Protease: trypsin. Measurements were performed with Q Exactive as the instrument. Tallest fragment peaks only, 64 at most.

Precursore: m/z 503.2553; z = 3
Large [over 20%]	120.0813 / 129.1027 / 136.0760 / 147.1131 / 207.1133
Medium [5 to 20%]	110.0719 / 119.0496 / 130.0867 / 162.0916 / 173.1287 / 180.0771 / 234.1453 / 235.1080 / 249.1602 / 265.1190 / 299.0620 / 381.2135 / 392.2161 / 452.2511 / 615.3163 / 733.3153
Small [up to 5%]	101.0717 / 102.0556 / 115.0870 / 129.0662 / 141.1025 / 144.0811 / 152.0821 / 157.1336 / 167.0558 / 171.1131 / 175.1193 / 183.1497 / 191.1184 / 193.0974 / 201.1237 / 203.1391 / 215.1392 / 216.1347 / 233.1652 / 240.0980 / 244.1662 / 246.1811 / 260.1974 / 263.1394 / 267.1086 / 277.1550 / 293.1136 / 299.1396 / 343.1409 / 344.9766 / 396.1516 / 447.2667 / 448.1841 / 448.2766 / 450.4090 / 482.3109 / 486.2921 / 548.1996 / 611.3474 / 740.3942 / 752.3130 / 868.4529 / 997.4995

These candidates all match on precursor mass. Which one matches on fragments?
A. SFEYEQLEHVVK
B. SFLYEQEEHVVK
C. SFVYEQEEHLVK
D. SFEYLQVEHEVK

SFLYEQEEHVVK, labeled B.

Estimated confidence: 0.99
Ion assignments: 147.1131: y(1); 246.1811: y(2); 173.1287: y(3) 2+; 482.3109: y(4); 611.3474: y(5); 740.3942: y(6); 868.4529: y(7); 997.4995: y(8); 235.1080: b(2); 129.1027: y(1)-H2O; 130.0867: y(1)-NH3; 207.1133: a(2); 249.1602: int(LY-CO); 265.1190: int(YE-CO); 267.1086: int(EH); 277.1550: int(LY); 293.1136: int(YE); 396.1516: int(EEH); 101.0717: Q immonium; 102.0556: E immonium; 110.0719: H immonium; 120.0813: F immonium; 136.0760: Y immonium